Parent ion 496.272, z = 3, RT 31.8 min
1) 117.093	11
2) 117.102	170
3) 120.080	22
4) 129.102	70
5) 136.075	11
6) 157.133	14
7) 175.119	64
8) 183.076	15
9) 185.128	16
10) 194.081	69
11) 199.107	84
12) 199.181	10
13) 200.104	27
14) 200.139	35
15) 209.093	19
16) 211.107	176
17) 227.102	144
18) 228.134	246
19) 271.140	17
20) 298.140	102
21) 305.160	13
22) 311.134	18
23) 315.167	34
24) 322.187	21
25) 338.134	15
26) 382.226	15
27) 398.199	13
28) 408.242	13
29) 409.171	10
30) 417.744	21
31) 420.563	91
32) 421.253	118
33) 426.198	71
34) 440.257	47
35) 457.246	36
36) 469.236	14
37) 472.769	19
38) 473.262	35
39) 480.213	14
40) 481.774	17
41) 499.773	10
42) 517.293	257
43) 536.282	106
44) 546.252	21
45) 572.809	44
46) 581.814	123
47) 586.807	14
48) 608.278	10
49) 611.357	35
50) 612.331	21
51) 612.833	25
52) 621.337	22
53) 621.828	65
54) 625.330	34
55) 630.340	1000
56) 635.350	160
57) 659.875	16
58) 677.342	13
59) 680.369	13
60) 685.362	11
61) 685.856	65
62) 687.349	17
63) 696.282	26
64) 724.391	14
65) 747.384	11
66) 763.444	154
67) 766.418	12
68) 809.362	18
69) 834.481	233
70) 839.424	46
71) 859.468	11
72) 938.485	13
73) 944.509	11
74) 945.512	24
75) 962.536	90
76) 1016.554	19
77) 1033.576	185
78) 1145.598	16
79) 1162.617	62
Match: VQPEAQAKVDVFR
Assignment confidence: very strong, 99%
Other possibilities: none
Mods: none
Calculated mass: 1485.7940 Da
Matched intensity: 81%
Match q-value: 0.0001
Fragment matches: 175.119 = y1 | 322.187 = y2 | 421.253 = y3 | 536.282 = y4 | 635.350 = y5 | 763.444 = y6 | 382.226 = y6++ | 834.481 = y7 | 417.744 = y7++ | 962.536 = y8 | 481.774 = y8++ | 1033.576 = y9 | 517.293 = y9++ | 1162.617 = y10 | 581.814 = y10++ | 630.340 = y11++ | 420.563 = y11+++ | 228.134 = b2 | 305.160 = y2-NH3 | 945.512 = y8-NH3 | 472.769 = y8-H2O++ | 473.262 = y8-NH3++ | 1016.554 = y9-NH3 | 1145.598 = y10-NH3 | 572.809 = y10-H2O++ | 621.337 = y11-H2O++ | 621.828 = y11-NH3++ | 685.362 = y12-H2O++ | 685.856 = y12-NH3++ | 211.107 = b2-NH3 | 200.139 = a2 | 199.107 = internal PE-CO | 200.104 = internal AQ | 209.093 = internal PE-H2O | 227.102 = internal PE | 271.140 = internal AQA | 298.140 = internal PEA | 426.198 = internal QPEA | 625.330 = internal PEAQAK | 120.080 = imm. F

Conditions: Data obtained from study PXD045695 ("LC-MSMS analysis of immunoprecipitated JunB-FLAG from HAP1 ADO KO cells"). Sample: Homo sapiens. The peptides result from digestion with trypsin. Run on Orbitrap Eclipse, fragmented with HCD.